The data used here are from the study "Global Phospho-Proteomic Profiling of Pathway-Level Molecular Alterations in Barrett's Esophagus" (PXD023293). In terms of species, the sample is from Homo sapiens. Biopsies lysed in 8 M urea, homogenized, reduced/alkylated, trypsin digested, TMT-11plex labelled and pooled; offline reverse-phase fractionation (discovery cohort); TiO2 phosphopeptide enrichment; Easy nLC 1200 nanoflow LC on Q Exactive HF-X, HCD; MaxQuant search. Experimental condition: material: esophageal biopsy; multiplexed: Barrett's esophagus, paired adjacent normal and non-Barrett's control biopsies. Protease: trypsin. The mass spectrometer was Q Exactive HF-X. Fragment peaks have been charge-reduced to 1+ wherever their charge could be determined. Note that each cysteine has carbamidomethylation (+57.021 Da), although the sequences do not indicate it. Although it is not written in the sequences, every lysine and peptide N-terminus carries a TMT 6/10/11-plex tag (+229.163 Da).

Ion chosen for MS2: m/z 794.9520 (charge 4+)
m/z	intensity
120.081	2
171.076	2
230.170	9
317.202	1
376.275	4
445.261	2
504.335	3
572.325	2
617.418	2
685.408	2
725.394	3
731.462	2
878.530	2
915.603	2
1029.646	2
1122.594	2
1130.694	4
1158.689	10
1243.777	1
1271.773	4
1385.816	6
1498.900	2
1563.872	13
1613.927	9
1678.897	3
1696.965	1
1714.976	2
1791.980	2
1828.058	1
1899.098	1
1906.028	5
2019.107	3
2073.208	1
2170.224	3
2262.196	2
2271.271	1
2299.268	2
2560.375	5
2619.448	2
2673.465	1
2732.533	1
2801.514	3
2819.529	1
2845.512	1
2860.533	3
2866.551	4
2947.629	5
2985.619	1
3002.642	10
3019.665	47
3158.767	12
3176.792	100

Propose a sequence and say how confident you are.
1. SQIKNEINIDTLARDEFNLQK 99%

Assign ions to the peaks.
- 120.08: immonium F
- 230.17: tag ion
- 317.20: b1
- 376.28: y1
- 445.26: b2
- 504.34: y2
- 617.42: y3
- 731.46: y4
- 878.53: y5
- 915.60: b4
- 1029.65: b5
- 1122.59: y7
- 1130.69: a6
- 1158.69: b6
- 1243.78: a7
- 1271.77: b7
- 1385.82: b8
- 1498.90: b9
- 1563.87: y11
- 1613.93: b10
- 1678.90: y12
- 1696.97: b11-H2O
- 1714.98: b11
- 1791.98: y13
- 1828.06: b12
- 1899.10: b13
- 1906.03: y14
- 2019.11: y15
- 2170.22: b15
- 2262.20: y17
- 2271.27: a16
- 2299.27: b16
- 2560.38: b18
- 2619.45: y18
- 2673.47: b19
- 2732.53: y19
- 2801.51: b20
- 3176.79: parent

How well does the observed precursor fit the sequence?
Computed m/z 794.9525, giving -0.7 ppm error.

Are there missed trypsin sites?
Number missed: 2, directly after K4 and R14.